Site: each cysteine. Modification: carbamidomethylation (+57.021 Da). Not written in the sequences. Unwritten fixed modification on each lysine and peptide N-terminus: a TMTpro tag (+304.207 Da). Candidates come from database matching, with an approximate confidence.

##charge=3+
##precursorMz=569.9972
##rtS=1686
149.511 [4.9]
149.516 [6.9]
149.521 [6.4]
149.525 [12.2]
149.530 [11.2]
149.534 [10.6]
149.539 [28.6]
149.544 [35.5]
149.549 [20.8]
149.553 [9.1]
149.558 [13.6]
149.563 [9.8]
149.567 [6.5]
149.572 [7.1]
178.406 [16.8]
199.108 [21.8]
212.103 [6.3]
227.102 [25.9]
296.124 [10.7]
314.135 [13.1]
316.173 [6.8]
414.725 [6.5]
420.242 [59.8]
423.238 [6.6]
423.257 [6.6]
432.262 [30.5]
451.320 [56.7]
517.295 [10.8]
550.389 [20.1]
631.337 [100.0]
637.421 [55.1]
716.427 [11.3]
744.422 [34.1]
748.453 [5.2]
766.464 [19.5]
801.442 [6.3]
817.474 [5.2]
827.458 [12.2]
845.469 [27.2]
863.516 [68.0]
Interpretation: DPNLTPESVK (confidence 0.99)
Mods: only the fixed ones
Molecular formula: C63[13C]14H128N14[15N]4O24
Bonds covered: 9 of 9
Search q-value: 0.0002
Protein: TELO2-interacting protein 2 (TTI2, Q6NXR4)
Protein positions: 442-451
Organism: Homo sapiens
Neutral mass: 1706.970 Da
Annotated peaks: int TP 199.108 | int PN 212.103 | int PE 227.102 | int PES-H2O 296.124 | int PES 314.135 | b1 420.242 | y5-H2O++ 423.257 | y5++ 432.262 | y1 451.320 | b2 517.295 | y2 550.389 | b3 631.337 | y3 637.421 | a4 716.427 | b4 744.422 | y4-H2O 748.453 | y4 766.464 | a5 817.474 | b5-H2O 827.458 | b5 845.469 | y5 863.516

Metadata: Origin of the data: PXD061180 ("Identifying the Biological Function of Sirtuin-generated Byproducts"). The sample is from Homo sapiens. Experimental condition: strain: HCT116; material: cell lysate; extract: soluble fraction after 48-58 °C heat gradient; multiplexed treatments: water control, O-acetyl-ADP-ribose, ADP-ribose, nicotinamide, NAD, AMP (1 mM each). The digest was prepared with trypsin. Fragmentation was carried out by HCD, with Orbitrap Fusion Lumos as the instrument.